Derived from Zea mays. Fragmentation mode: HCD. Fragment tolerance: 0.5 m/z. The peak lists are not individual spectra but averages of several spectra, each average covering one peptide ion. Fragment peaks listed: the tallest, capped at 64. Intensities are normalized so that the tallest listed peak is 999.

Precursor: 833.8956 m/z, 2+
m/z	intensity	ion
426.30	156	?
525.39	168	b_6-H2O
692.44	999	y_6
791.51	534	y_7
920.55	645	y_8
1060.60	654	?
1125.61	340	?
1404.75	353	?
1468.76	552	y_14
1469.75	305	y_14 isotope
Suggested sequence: VVGTGEGM[Oxidation]EVISETDK
Posterior probability: 90%
Chemical formula: C68H115N17O29S
Calculated monoisotopic mass: 1665.7767 Da
Intensity explained: 68%
Order taken from the database: G3-M8, I11-K16